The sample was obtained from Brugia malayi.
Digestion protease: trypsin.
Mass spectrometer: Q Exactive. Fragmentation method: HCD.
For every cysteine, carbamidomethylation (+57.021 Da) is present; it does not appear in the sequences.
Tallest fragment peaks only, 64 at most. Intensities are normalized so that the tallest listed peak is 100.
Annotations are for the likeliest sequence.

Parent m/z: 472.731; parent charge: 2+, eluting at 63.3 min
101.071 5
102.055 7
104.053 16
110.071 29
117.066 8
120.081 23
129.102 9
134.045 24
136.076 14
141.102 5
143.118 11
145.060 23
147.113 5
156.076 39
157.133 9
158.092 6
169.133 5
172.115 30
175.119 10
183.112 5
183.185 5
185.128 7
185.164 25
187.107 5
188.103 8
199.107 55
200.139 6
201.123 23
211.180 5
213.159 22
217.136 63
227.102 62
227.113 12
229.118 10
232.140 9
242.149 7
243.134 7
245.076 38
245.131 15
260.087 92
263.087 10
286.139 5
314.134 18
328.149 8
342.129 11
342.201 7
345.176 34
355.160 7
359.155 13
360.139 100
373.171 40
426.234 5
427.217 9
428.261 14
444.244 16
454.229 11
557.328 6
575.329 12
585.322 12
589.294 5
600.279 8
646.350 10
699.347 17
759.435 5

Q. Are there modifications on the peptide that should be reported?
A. Nope.

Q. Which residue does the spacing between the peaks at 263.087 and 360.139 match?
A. The gap comes to 97.052. The residue that fits is proline (P), residue mass 97.053.

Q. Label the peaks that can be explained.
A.
| m/z | ion |
|---|---|
| 134.045 | y1 +D |
| 263.087 | y2 +E |
| 360.139 | y3 +P |
| 145.060 | b2 +SG |
| 260.087 | b3 +D |
| 373.171 | b4 +I |
| 585.322 | b6 +VI |
| 245.076 | y2-H2O |
| 342.129 | y3-H2O |
| 355.160 | b4-H2O |
| 454.229 | b5-H2O |
| 117.066 | a2 |
| 345.176 | a4 |
| 557.328 | a6 |
| 286.139 | internal-GDI |
| 102.055 | E immonium |

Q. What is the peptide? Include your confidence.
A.
1. SGDIVIPED | 99%

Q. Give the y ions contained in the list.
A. y1, y2 and y3.

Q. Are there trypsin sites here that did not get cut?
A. The peptide contains none.

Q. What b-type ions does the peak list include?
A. b2, b3, b4 and b6.

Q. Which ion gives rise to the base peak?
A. What appears at m/z 360.139 is y3, namely the last 3 residues (PED), charge 1+.